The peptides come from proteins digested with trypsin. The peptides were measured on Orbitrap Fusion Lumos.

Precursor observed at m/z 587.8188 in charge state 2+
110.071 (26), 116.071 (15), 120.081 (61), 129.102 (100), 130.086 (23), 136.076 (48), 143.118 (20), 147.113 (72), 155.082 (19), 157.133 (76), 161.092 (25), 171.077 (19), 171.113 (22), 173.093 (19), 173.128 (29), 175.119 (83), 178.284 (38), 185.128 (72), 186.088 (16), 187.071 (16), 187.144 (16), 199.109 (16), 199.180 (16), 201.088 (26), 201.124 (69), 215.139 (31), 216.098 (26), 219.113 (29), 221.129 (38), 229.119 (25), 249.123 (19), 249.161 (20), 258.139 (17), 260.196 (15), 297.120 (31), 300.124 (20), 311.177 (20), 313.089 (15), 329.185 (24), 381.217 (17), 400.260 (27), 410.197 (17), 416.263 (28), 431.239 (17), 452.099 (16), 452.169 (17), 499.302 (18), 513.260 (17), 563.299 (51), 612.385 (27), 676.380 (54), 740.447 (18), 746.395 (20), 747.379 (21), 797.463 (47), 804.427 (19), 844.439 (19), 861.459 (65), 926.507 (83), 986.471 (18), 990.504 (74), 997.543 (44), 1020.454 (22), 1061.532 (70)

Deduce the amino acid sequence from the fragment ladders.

Given a precursor m/z of 587.8188 and a charge of 2+, the neutral mass equals 1173.623 Da.

y ladder from the C-terminus, baseline water + proton = 19.018:
y1 175.119: +156.101 = R
y3 416.263: +241.144 = a gap that fits L/I + Q (order open)
y4 563.299: +147.036 = M(+15.99)
y5 676.380: +113.081 = L/I
y6 804.427: +128.047 = Q
y7 861.459: +57.032 = G
y8 990.504: +129.045 = E
y9 1061.532: +71.028 = A
Delta mass, final y ion to intact peptide (MH+): 113.10 = L/I

Sequence with mass gaps: LAEGQLM(+15.99)[241.144]R. L is written for L/I.

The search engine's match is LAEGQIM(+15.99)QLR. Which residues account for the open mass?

241.144: QL, 241.143 by calculation
Total: 1173.618 Da calculated, 1173.623 Da from the precursor.

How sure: very strong
Matched peaks:
* 157.133 = a2+
* 175.119 = y1+
* 185.128 = b2+
* 416.263 = y3+
* 431.239 = y7++
* 499.302 = y4-CH4SO+
* 563.299 = y4+
* 612.385 = y5-CH4SO+
* 676.380 = y5+
* 797.463 = y7-CH4SO+
* 804.427 = y6+
* 844.439 = y7-NH3+
* 861.459 = y7+
* 926.507 = y8-CH4SO+
* 990.504 = y8+
* 997.543 = y9-CH4SO+
* 1061.532 = y9+